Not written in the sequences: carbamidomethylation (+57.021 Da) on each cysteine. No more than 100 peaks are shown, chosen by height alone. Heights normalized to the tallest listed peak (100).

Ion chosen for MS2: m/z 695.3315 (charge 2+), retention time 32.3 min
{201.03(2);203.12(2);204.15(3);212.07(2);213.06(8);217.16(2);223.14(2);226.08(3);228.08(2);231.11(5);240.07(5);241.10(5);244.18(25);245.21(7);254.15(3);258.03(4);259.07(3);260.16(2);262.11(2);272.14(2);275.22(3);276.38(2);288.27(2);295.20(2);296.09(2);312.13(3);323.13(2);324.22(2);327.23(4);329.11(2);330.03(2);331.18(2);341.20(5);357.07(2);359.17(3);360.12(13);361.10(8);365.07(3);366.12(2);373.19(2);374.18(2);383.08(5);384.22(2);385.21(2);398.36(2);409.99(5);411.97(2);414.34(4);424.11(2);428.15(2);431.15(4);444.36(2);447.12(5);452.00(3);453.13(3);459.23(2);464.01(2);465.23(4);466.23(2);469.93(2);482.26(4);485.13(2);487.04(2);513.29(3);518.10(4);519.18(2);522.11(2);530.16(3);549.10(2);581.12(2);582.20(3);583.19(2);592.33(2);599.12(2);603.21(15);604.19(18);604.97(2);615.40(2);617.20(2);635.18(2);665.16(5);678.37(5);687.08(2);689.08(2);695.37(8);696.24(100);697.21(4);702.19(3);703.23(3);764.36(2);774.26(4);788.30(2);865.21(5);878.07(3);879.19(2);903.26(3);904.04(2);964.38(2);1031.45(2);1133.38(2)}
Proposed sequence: EQTEEAVPFDPK
P(correct): 99%
Elemental formula: C61H92N14O23; Monoisotopic mass: 1388.6460 Da; Error: +1.8 ppm; Explained intensity: 14%; Bonds covered: 6 of 11; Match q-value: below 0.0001; From protein: tRNA nuclease WapA (wapA, Q07833); Protein positions: 55-66; Organism: Bacillus subtilis; Measured neutral mass: 1388.648 Da; Residues the ladder does not order: E1-Q2, T3-E4, P8-D10, P11-K12
Labelled peaks:
226.08  y2-18
240.07  b2-18
244.18  y2
258.03  b2
331.18  a3
452.00  y8^2+
599.12  b5-18
603.21  y5
617.20  b5
702.19  y6

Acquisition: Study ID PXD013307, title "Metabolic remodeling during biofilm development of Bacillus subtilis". The sample analysed here came from Bacillus subtilis subsp. subtilis NCIB 3610 = ATCC 6051 = DSM 10. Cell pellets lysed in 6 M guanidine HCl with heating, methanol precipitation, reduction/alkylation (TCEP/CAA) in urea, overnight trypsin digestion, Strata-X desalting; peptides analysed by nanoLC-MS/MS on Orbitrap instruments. Experimental condition: strain: NCIB 3610; material: pellicle biofilm cells; time: 28 h. Enzyme used for proteolysis: trypsin. The experiment used HCD for fragmentation. Expect fragment mass errors of up to 0.5 m/z.